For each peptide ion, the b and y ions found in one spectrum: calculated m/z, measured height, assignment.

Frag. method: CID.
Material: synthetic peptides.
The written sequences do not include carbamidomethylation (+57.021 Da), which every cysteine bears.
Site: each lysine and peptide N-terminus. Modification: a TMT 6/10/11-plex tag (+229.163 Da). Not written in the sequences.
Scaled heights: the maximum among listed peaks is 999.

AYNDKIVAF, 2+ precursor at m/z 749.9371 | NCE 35
301.207(40) <b1>
464.271(30) <b2>
525.803(230) <b5^2>
578.314(30) <b3>
582.345(599) <b6^2>
631.879(999) <b7^2>
667.398(639) <b8^2>
693.341(500) <b4>
806.534(350) <y5>
921.561(30) <y6>
1035.604(40) <y7>
1050.598(10) <b5>
1163.682(10) <b6>
1198.667(80) <y8>

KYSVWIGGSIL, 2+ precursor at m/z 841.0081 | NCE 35
446.261(10) <y5>
559.345(30) <y6>
561.839(160) <b5^2>
587.428(50) <b1>
618.381(420) <b6^2>
646.892(170) <b7^2>
675.403(250) <b8^2>
718.919(999) <b9^2>
745.424(40) <y7>
750.491(30) <b2>
775.461(490) <b10^2>
936.592(120) <b4>
1094.588(10) <y10>
1122.671(100) <b5>
1235.755(90) <b6>
1292.777(10) <b7>
1349.798(10) <b8>
1436.830(10) <b9>

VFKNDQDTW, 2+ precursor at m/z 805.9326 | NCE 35
329.239(40) <b1>
474.308(30) <b4^2>
476.307(10) <b2>
531.821(619) <b5^2>
595.850(60) <b6^2>
653.364(999) <b7^2>
703.888(200) <b8^2>
833.565(30) <b3>
947.608(10) <b4>
1062.635(60) <b5>
1135.558(30) <y7>
1282.627(90) <y8>
1305.720(10) <b7>

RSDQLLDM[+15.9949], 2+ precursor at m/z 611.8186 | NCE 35
281.080(50) <y2>
358.698(30) <b4^2>
386.271(20) <b1>
394.164(60) <y3>
415.240(40) <b5^2>
471.782(160) <b6^2>
473.303(10) <b2>
507.248(20) <y4>
529.296(999) <b7^2>
588.330(240) <b3>
635.307(50) <y5>
716.389(20) <b4>
829.473(30) <b5>
942.557(50) <b6>
1057.584(30) <b7>

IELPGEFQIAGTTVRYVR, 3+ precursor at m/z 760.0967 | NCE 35
274.187(10) <y2>
343.254(230) <b1>
397.238(10) <y6^2>
437.251(70) <y3>
447.761(40) <y7^2>
472.297(490) <b2>
476.272(30) <y8^2>
511.791(50) <y9^2>
568.333(60) <y10^2>
585.381(659) <b3>
593.352(50) <y4>
632.362(50) <y11^2>
682.434(40) <b4>
692.420(40) <y5>
705.896(749) <y12^2>
739.455(490) <b5>
793.468(20) <y6>
798.928(60) <y14^2>
847.455(899) <y15^2>
868.498(769) <b6>
894.516(70) <y7>
903.997(719) <y16^2>
921.520(190) <b15^2>
951.537(140) <y8>
968.518(999) <y17^2>
1003.051(340) <b16^2>
1015.566(160) <b7>
1022.574(90) <y9>
1052.586(549) <b17^2>
1135.658(20) <y10>
1143.625(240) <b8>
1256.709(40) <b9>
1327.746(20) <b10>

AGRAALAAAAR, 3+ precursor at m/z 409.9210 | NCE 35
159.100(10) <y3^2>
175.119(290) <y1>
230.137(90) <y5^2>
246.156(30) <y2>
257.669(260) <b3^2>
286.679(20) <y6^2>
293.187(50) <b4^2>
301.207(40) <b1>
317.193(140) <y3>
322.198(20) <y7^2>
328.706(90) <b5^2>
357.716(50) <y8^2>
358.229(80) <b2>
385.248(110) <b6^2>
388.230(420) <y4>
420.766(190) <b7^2>
435.767(40) <y9^2>
456.285(569) <b8^2>
459.267(569) <y5>
464.278(110) <y10^2>
491.803(939) <b9^2>
514.330(110) <b3>
527.322(999) <b10^2>
572.352(200) <y6>
585.367(20) <b4>
643.389(100) <y7>
656.404(10) <b5>
714.426(140) <y8>
911.562(20) <b8>
982.600(20) <b9>

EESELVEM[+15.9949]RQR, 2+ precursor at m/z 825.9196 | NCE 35
303.178(67) <y2>
359.213(166) <b1>
459.279(67) <y3>
474.258(33) <y7^2>
488.255(366) <b2>
538.779(33) <y8^2>
575.287(67) <b3>
582.296(133) <y9^2>
606.314(500) <y4>
646.817(366) <y10^2>
674.834(33) <b9^2>
704.330(466) <b4>
735.357(67) <y5>
738.864(233) <b10^2>
916.482(233) <b6>
947.509(166) <y7>
1045.525(999) <b7>
1163.584(133) <y9>
1292.626(33) <y10>
1348.662(33) <b9>
1476.720(100) <b10>

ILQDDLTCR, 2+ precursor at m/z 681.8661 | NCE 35
335.150(20) <y2>
343.254(220) <b1>
436.197(20) <y3>
456.338(160) <b2>
549.281(999) <y4>
584.397(90) <b3>
664.308(709) <y5>
699.424(639) <b4>
779.335(70) <y6>
814.451(959) <b5>
907.394(120) <y7>
927.535(120) <b6>
1020.478(350) <y8>
1028.583(100) <b7>
1188.613(60) <b8>

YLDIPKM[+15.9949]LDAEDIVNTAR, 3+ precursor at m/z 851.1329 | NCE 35
594.873(125) <b6^2>
621.345(999) <b3>
673.399(624) <y6>
734.429(250) <b4>
782.446(874) <b9^2>
788.426(125) <y7>
817.965(250) <b10^2>
831.481(375) <b5>
909.485(250) <y14^2>
940.000(624) <b12^2>
966.027(874) <y15^2>
988.506(874) <y9>
1080.083(125) <y17^2>
1103.533(125) <y10>

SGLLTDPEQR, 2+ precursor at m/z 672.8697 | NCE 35
303.178(110) <y2>
487.308(20) <b3>
529.273(999) <y4>
600.392(30) <b4>
701.440(20) <b5>
745.348(10) <y6>
816.466(989) <b6>
858.432(10) <y7>
1042.562(60) <b8>

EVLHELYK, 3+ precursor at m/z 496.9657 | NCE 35
270.173(60) <y2^2>
354.716(380) <b4^2>
359.213(40) <b1>
376.276(170) <y1>
419.237(999) <b5^2>
458.281(50) <b2>
459.766(60) <y5^2>
475.779(410) <b6^2>
539.339(519) <y2>
557.311(50) <b7^2>
571.365(220) <b3>
652.423(350) <y3>
708.424(100) <b4>
781.466(160) <y4>
837.467(70) <b5>